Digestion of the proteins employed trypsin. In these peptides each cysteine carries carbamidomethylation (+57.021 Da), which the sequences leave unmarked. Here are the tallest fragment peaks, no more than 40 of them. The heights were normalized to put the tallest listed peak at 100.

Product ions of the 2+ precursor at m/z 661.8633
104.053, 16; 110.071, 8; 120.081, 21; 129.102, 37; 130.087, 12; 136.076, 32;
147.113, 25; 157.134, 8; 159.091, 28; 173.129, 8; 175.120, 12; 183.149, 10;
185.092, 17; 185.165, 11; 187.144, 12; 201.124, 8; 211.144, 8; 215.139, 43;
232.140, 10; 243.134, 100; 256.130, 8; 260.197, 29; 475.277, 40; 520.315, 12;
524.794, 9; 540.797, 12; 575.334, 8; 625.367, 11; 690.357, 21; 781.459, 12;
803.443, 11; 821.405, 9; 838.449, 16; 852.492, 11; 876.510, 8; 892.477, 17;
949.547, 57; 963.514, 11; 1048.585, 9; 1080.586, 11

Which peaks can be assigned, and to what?
147.11 (y1) | 260.20 (y2) | 625.37 (y5) | 781.46 (y7) | 852.49 (y8) | 949.55 (y9) | 475.28 (y9(2+)) | 1080.59 (y10) | 540.80 (y10(2+)) | 243.13 (b2) | 129.10 (y1-18) | 130.09 (y1-17) | 215.14 (a2) | 575.33 (internal PAGVHI) | 104.05 (imm. M) | 110.07 (imm. H)

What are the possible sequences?
LEMPAGVHIDIK
ID confidence: 99%
Competing matches: none

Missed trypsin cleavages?
None were missed.

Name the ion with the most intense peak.
Peak m/z 243.134 -> b2: the first 2 residues (LE), charge 1+.

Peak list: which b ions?
b2.

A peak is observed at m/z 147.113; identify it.
Ion y1 is the peak at m/z 147.113: the last residue (K), charge 1+.